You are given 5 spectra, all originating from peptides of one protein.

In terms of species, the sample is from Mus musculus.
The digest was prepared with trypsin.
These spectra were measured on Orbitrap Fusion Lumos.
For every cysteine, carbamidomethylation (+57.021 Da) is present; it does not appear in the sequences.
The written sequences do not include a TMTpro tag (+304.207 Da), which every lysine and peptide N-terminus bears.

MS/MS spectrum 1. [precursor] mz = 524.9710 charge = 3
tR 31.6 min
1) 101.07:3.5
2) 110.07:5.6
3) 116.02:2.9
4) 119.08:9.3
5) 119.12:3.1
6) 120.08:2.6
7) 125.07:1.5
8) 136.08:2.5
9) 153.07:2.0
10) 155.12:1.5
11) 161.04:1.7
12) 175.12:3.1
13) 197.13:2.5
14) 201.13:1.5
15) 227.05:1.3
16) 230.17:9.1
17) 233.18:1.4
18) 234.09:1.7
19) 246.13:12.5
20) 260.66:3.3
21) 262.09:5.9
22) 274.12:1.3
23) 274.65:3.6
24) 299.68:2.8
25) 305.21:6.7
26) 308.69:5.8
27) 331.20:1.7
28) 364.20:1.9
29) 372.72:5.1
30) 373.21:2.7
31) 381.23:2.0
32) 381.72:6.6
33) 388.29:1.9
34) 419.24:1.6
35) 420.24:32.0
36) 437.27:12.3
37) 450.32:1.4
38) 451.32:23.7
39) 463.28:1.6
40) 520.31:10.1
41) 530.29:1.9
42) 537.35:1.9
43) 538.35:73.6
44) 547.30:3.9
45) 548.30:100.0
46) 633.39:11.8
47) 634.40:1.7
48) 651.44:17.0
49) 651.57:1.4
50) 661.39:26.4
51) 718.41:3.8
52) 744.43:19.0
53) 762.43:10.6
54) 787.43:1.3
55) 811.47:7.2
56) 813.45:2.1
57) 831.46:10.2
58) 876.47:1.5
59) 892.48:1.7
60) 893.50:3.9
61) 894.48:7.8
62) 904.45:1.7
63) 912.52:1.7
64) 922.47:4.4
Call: DQITCISK (confidence 0.99)
Matched peaks: 101.07 = imm. Q; 201.13 = int. IS; 234.09 = int. TC-CO; 246.13 = int. CI-CO; 262.09 = int. TC; 274.12 = int. CI; 305.21 = cleaved tag; 420.24 = b1; 451.32 = y1; 520.31 = a2; 530.29 = b2-H2O; 538.35 = y2; 548.30 = b2; 633.39 = a3; 651.44 = y3; 661.39 = b3; 744.43 = b4-H2O; 762.43 = b4; 811.47 = y4; 904.45 = b5-H2O; 912.52 = y5; 922.47 = b5

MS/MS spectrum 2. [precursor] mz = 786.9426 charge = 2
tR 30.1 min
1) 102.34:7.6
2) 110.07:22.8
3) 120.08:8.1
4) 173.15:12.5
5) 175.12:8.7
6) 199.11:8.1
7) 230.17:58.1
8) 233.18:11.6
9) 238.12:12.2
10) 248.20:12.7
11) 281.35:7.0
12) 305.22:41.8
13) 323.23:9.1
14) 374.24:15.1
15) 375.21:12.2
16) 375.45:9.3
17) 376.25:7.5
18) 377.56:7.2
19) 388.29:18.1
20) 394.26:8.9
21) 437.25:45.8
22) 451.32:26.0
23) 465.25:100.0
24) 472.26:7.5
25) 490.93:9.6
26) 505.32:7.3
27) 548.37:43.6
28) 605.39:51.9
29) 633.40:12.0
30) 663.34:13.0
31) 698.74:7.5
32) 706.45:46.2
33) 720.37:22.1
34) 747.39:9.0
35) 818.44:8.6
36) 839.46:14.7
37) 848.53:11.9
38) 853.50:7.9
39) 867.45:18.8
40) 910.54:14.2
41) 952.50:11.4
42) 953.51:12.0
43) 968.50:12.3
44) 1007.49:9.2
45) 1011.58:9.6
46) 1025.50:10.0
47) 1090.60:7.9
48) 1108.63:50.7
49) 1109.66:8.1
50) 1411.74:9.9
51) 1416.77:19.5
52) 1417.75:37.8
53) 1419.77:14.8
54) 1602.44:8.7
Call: CPTGFTGPK (confidence 0.99)
Matched peaks: 120.08 = imm. F; 305.22 = cleaved tag; 437.25 = a1; 451.32 = y1; 465.25 = b1; 548.37 = y2; 605.39 = y3; 663.34 = b3; 706.45 = y4; 720.37 = b4; 853.50 = y5; 867.45 = b5; 910.54 = y6; 968.50 = b6; 1007.49 = b7-H2O; 1011.58 = y7; 1025.50 = b7; 1090.60 = y8-H2O; 1108.63 = y8

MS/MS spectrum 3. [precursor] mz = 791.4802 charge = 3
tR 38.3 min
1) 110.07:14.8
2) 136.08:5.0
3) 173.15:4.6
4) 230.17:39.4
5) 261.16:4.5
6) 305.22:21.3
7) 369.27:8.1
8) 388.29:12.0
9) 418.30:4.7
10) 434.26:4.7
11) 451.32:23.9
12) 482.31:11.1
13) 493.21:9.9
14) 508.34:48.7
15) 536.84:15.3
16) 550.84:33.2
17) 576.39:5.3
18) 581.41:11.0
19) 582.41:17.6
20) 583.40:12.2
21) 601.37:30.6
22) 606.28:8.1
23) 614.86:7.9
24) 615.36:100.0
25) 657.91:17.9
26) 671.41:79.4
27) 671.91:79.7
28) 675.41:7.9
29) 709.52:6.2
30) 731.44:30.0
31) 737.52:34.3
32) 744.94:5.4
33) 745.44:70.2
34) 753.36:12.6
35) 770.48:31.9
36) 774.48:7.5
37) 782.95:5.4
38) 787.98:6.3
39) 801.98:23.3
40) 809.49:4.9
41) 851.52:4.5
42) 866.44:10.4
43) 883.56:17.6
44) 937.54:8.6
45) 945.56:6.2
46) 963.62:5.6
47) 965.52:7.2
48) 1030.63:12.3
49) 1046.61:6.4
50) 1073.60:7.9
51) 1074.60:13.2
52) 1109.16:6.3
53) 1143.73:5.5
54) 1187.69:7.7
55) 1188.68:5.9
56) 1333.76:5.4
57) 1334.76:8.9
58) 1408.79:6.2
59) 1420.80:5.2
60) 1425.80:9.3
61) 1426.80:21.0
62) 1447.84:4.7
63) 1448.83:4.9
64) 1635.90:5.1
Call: KPEHELFLVYGK (confidence 0.99)
Matched peaks: 110.07 = imm. H; 136.08 = imm. Y; 261.16 = int. LF; 305.22 = cleaved tag; 369.27 = b1^2+; 451.32 = y1; 482.31 = b3^2+; 493.21 = int. PEHE; 508.34 = y2; 550.84 = b4^2+; 615.36 = b5^2+; 671.41 = y3; 671.91 = b6^2+; 709.52 = a1; 737.52 = b1; 745.44 = b7^2+; 753.36 = int. PEHELF; 770.48 = y4; 801.98 = b8^2+; 851.52 = b9^2+; 883.56 = y5; 963.62 = b3; 1030.63 = y6; 1635.90 = y11

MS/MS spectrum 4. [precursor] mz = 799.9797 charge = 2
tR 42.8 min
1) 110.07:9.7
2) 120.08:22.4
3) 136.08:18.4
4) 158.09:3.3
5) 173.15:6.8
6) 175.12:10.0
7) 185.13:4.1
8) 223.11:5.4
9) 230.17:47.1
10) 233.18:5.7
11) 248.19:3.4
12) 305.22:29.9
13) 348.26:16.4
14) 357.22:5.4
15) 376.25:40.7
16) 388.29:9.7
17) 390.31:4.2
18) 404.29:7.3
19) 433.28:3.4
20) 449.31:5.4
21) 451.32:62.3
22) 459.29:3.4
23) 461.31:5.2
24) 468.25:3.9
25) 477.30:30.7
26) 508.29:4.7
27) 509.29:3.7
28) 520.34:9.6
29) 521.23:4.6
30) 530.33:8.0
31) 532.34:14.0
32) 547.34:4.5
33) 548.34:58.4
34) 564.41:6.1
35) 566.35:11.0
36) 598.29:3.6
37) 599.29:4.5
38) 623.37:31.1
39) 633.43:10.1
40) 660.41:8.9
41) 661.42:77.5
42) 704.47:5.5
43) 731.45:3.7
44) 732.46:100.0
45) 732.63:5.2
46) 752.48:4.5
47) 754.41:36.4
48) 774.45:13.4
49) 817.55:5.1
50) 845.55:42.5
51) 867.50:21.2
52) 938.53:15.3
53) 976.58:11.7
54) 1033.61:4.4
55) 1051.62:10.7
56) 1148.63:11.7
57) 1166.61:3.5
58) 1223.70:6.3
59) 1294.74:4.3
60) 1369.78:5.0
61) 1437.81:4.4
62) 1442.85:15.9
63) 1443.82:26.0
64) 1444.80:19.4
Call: ATALAIMGDK (confidence 0.99)
Matched peaks: 185.13 = int. AL; 305.22 = cleaved tag; 348.26 = a1; 357.22 = int. TALA; 376.25 = b1; 449.31 = a2; 451.32 = y1; 459.29 = b2-H2O; 477.30 = b2; 520.34 = a3; 530.33 = b3-H2O; 548.34 = b3; 566.35 = y2; 623.37 = y3; 633.43 = a4; 661.42 = b4; 732.46 = b5; 754.41 = y4; 817.55 = a6; 845.55 = b6; 867.50 = y5; 938.53 = y6; 976.58 = b7; 1033.61 = b8; 1051.62 = y7; 1148.63 = b9; 1223.70 = y9

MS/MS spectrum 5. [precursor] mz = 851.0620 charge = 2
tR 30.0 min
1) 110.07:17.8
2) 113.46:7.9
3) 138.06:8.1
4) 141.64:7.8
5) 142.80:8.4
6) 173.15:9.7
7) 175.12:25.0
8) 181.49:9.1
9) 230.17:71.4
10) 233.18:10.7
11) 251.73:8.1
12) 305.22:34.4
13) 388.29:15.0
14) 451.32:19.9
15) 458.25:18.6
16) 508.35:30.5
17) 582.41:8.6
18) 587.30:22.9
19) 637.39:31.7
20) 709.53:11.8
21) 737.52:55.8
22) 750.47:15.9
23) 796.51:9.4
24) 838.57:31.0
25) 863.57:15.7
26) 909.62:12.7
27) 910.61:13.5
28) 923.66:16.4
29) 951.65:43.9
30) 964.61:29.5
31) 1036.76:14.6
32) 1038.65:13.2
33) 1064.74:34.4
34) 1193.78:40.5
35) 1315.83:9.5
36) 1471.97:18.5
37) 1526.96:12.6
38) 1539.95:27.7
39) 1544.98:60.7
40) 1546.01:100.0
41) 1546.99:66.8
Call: KTLIEGK (confidence 0.99)
Matched peaks: 305.22 = cleaved tag; 451.32 = y1; 508.35 = y2; 637.39 = y3; 709.53 = a1; 737.52 = b1; 750.47 = y4; 838.57 = b2; 863.57 = y5; 923.66 = a3; 951.65 = b3; 964.61 = y6; 1064.74 = b4; 1193.78 = b5

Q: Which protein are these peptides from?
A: Prolow-density lipoprotein receptor-related protein 1 (Lrp1, Q91ZX7).